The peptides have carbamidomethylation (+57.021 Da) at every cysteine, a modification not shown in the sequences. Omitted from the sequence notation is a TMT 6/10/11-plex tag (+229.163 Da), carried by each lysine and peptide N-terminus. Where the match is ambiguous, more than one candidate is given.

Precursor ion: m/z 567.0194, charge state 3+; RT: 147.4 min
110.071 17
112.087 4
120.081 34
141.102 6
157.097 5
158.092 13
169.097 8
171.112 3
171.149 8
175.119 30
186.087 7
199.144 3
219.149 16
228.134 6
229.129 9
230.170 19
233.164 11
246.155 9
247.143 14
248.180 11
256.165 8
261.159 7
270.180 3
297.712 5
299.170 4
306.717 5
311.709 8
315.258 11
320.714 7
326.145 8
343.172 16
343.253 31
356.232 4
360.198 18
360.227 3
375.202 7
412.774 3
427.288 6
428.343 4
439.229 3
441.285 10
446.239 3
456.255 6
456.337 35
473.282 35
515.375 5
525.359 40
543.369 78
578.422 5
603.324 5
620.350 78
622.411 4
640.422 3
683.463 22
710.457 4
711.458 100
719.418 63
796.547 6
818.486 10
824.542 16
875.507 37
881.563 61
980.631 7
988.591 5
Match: LLSPALGVVFLNAR
P(correct): 99%
Formula: C77[13C]4H136N19[15N]O19; Theoretical neutral mass: 1698.0395 Da; Bonds covered: 13 of 13; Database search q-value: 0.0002; Protein: Microtubule-associated protein 1S (Map1s, Q8C052); Measured neutral mass: 1698.036 Da
Peak labels: R-NH3 immonium 112.087; F immonium 120.081; internal-PA-CO 141.102; internal-GV 157.097; y1-NH3 158.092; internal-PA 169.097; internal-LG 171.112; internal-VV-CO 171.149; y1 175.119; internal-NA 186.087; internal-VV 199.144; internal-VF-CO 219.149; internal-LN 228.134; y2-NH3 229.129; whole tag 230.170; internal-FL-CO 233.164; y2 246.155; internal-VF 247.143; internal-GVV 256.165; internal-FL 261.159; internal-LGV 270.180; internal-LNA 299.170; a1 315.258; y3-NH3 343.172; b1 343.253; y3 360.198; internal-VFL 360.227; internal-FLN 375.202; a2 428.343; internal-FLNA 446.239; y4-NH3 456.255; b2 456.337; y4 473.282; a3 515.375; b3-H2O 525.359; b3 543.369; y5-NH3 603.324; y5 620.350; b4-H2O 622.411; b4 640.422; a5 683.463; b5 711.458; y6 719.418; a6 796.547; y7 818.486; b6 824.542; y8 875.507; b7 881.563; b8 980.631; y9 988.591

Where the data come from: Sample species: Mus musculus. Primary mouse lung fibroblasts were adapted for two weeks to different temperatures and medium osmolarities to study proteome and phosphoproteome adaptation to changes in water potential. Ten samples (five conditions in duplicate) were TMT-labelled, pooled and fractionated. The sample: material: primary lung fibroblasts; tmt channels: control, hypoosmotic, hyperosmotic, low temperature, high temperature (duplicates) mixed in one run. Digestion was done with trypsin. Spectra were acquired by HCD fragmentation; the instrument was Q Exactive.